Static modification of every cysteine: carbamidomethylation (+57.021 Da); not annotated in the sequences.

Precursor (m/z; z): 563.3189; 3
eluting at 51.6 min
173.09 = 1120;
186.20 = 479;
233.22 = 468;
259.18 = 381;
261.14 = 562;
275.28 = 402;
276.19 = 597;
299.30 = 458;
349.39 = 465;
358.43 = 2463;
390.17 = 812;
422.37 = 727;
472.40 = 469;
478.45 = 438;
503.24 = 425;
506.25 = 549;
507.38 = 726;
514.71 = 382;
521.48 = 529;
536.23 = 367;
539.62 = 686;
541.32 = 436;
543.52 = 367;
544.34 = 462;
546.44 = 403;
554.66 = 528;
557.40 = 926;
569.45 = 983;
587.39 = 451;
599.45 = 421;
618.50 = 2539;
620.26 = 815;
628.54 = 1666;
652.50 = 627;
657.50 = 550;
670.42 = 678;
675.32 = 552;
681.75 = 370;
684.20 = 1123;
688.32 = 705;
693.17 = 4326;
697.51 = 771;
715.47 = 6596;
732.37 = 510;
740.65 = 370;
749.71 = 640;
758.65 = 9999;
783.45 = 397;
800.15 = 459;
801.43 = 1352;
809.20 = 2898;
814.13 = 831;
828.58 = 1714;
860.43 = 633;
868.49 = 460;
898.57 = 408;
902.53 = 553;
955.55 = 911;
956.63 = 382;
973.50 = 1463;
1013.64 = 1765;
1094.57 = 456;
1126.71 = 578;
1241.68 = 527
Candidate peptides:
1) ATMEELGKLPPVFKK (confidence 0.99)
Elemental formula: C78H130N18O21S
Calculated mass: 1686.9379 Da
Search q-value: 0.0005
Protein: 3-ketoacyl-CoA thiolase, mitochondrial (ACAA2, A0A6J0VCB2)
Protein positions: 227-241
Order not fixed by the main ion series: none
Explained peaks:
173.09	b2
275.28	y2
276.19	a3
358.43	y6²⁺
422.37	y3
507.38	y9²⁺
521.48	y4
557.40	precursor-H2O³⁺
618.50	y5
628.54	y11²⁺
675.32	b6
684.20	y12-H2O²⁺
693.17	y12²⁺
697.51	y6-H2O
715.47	y6
732.37	b7
758.65	y13²⁺
809.20	y14²⁺
828.58	y7
860.43	b8
955.55	b9-H2O
973.50	b9
1013.64	y9
1126.71	y10

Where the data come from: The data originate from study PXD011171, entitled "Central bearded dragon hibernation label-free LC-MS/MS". Source species: Pogona vitticeps. Protease used: trypsin. Recorded on Orbitrap Fusion Lumos. The fragment scans are low resolution (about ±0.5 m/z).